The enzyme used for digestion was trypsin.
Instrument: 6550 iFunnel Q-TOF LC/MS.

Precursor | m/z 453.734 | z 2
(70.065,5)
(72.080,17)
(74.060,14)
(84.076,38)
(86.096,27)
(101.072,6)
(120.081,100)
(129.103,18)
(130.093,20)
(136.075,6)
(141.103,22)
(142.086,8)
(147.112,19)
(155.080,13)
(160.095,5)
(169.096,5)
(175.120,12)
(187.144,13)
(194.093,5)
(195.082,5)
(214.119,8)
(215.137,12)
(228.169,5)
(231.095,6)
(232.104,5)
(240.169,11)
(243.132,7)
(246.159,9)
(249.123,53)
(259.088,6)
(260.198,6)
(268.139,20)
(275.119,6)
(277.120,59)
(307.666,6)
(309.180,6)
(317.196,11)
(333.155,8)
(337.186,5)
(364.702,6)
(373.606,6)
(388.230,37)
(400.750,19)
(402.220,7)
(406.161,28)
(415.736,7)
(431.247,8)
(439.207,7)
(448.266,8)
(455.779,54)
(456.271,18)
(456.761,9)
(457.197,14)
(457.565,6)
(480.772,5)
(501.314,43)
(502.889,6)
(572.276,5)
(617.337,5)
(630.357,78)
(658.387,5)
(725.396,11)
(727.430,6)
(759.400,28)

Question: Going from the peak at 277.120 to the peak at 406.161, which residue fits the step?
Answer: Delta = 129.041; match: glutamate (E) (residue mass 129.043).

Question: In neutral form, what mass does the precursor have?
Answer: 905.453 Da, the result of (m/z minus 1.00728) times 2.

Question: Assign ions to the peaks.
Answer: y1 175.120 | y2 246.159 | y3 317.196 | y4 388.230 | y5 501.314 | y6 630.357 | y7 759.400 | b2 277.120 | b3 406.161 | b5-H2O 572.276 | a2 249.123 | internal AAA 214.119 | internal EL 243.132 | L/I immonium 86.096 | F immonium 120.081

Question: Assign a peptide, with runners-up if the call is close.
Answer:
1. FEELAAAR, probability 99%

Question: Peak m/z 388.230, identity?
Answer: At m/z 388.230: y4, corresponding to the last 4 residues (AAAR), charge 1+.

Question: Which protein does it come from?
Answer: Chaperone protein DnaK (dnaK, A0A7L9GL66), residues 529 to 536.

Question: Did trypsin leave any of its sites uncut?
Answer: No missed sites.